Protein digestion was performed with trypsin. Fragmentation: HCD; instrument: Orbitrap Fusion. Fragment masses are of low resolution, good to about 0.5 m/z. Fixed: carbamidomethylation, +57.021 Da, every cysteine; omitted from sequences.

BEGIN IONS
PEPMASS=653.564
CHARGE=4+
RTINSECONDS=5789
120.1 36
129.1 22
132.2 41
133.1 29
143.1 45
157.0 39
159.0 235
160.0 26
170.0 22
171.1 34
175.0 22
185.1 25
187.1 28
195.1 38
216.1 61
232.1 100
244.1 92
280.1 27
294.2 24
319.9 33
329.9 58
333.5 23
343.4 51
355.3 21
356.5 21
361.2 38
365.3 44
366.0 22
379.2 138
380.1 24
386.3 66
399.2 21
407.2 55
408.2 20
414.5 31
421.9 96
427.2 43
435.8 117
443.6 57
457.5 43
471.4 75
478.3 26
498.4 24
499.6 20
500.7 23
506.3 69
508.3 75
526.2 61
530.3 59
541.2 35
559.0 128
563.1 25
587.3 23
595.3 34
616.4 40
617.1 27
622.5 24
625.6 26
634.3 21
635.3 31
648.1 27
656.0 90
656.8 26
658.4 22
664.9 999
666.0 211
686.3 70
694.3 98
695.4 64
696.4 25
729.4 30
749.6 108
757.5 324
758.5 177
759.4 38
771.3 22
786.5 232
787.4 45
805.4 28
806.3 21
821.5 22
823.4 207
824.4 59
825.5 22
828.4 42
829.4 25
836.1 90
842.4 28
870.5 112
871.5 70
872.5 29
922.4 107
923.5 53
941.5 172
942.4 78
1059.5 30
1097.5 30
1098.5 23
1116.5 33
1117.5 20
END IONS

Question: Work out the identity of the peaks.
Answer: 175.0 -> y1+ +R, 232.1 -> y2+ +G, 361.2 -> y3+ +E, 694.3 -> y5+ +WF, 823.4 -> y6+ +E, 922.4 -> y7+ +V, 1059.5 -> y8+ +H, 1116.5 -> y9+ +G, 559.0 -> y9++, 664.9 -> y11++ +PD, 786.5 -> y13++ +GW, 836.1 -> y14++ +V, 143.1 -> b2+ +AA, 280.1 -> b3+ +H, 427.2 -> b4+ +F, 526.2 -> b5+ +V, 686.3 -> b6+ +C, 379.2 -> b7++ +A, 870.5 -> b8+ +L, 435.8 -> b8++, 941.5 -> b9+ +A, 1097.5 -> b11+ +VG, 805.4 -> y6-H2O+, 656.0 -> y11-H2O++, 757.5 -> b7+ or y12++, 120.1 -> Imm-F, 159.0 -> Imm-W, 824.4 -> y6+ isotope, 942.4 -> b9+ isotope, 1117.5 -> y9+ isotope

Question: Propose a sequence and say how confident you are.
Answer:
#1 AAHFVCALAVGWPDGHVEWFEGR: firm

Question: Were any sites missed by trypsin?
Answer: Zero missed sites.